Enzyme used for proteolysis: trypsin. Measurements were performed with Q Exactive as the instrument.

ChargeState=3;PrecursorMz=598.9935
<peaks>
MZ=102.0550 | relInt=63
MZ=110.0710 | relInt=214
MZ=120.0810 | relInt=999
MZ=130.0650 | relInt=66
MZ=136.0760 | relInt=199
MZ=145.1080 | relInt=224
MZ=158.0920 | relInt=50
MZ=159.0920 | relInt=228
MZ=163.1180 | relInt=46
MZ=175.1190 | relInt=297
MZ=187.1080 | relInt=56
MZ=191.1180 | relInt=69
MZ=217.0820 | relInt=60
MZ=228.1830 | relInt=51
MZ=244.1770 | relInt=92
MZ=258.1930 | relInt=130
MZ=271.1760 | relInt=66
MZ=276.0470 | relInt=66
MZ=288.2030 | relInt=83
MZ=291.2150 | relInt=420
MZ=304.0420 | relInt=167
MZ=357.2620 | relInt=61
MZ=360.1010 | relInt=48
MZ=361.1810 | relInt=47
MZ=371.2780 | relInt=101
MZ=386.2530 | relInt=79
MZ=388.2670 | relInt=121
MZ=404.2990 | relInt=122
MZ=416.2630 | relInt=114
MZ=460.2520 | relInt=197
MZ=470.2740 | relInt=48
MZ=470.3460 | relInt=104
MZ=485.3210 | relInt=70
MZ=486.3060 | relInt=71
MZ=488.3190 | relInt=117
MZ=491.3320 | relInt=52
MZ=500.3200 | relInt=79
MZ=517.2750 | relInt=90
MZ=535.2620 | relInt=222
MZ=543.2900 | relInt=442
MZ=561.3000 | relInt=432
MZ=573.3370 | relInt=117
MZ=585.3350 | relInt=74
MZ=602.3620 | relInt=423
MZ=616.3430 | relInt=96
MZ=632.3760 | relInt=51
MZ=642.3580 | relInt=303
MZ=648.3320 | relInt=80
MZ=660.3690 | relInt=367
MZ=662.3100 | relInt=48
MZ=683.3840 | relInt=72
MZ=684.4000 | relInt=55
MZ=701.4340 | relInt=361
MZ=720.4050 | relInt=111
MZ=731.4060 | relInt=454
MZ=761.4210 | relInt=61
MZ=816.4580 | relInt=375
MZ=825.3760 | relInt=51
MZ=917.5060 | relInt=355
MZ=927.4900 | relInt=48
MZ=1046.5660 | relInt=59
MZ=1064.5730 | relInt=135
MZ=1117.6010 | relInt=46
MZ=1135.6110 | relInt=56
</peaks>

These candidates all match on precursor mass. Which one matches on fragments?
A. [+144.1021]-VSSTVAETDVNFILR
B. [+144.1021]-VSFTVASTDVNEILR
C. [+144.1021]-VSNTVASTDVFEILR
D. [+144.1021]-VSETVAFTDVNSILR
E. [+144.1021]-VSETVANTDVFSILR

D
The b and y ions that match come to 3 for A, 5 for B, 3 for C, 14 for D and 10 for E.

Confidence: confident
Labelled peaks: 120.0810: imm. F, 731.4060: b6, 543.2900: b4-H2O, 561.3000: b4, 602.3620: y5, 816.4580: y7, 660.3690: b5, 701.4340: y6, 917.5060: y8, 642.3580: b5-H2O, 175.1190: y1, 145.1080: tag ion, 460.2520: b3, 1064.5730: y9, 488.3190: y4, 244.1770: b1, 288.2030: y2, 585.3350: y5-NH3, 271.1760: y2-NH3, 102.0550: imm. E, 217.0820: internal-SE, 1046.5660: y9-H2O, 1135.6110: y10, 684.4000: y6-NH3, 632.3760: a5, 158.0920: y1-NH3, 1117.6010: y10-H2O